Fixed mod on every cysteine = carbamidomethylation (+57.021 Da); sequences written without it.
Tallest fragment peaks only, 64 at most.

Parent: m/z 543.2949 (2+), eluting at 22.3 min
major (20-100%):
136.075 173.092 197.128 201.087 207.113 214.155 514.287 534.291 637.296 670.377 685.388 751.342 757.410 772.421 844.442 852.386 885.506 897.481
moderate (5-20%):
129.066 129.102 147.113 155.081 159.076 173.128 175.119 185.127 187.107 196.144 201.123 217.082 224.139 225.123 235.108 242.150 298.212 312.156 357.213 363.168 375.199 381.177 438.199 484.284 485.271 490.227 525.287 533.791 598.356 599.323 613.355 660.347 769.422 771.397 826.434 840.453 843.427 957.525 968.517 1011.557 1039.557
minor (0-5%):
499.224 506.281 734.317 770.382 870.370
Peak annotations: 185.127 y1 +R(+10) | 298.212 y2 +I | 514.287 y4 +SE | 613.355 y5 +V | 670.377 y6 +G | 757.410 y7 +S | 844.442 y8 +S | 957.525 y9 +L | 242.150 b2 +QL | 826.434 y8-H2O | 224.139 b2-H2O | 225.123 b2-NH3 | 312.156 b3-NH3 | 214.155 a2 | 534.291 precursor-H2O++
Best hit: QLSSGVSEIR(+10)
Confidence in the match: very strong, 99%
Mods: a heavy SILAC label on R10
Calculated mass: 1084.5752 Da
Precursor error: +0.0 ppm
Share of listed intensity explained: 36%
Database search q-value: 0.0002
Organism: Homo sapiens
Measured neutral mass: 1084.575 Da

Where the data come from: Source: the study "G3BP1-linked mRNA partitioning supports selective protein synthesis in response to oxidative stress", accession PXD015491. The sample was sourced from Homo sapiens. The study asks how the stress granule nucleator G3BP1 partitions mRNAs and proteins under arsenite-induced oxidative stress in prostate cancer PC-3 cells. For proteomics, APEX proximity labelling compared heavy SILAC cells expressing APEX-G3BP1 with light SILAC cells expressing empty APEX vector, with or without arsenite. Biotinylated proteins were pulled down with streptavidin and the light and heavy samples were mixed per run. The sample: strain: PC-3; material: cells; extract: streptavidin pull-down of APEX-biotinylated proteins; silac mix: light empty-vector APEX control and heavy APEX-G3BP1. The peptides come from proteins digested with trypsin. Data were collected with HCD fragmentation on Orbitrap Fusion Lumos.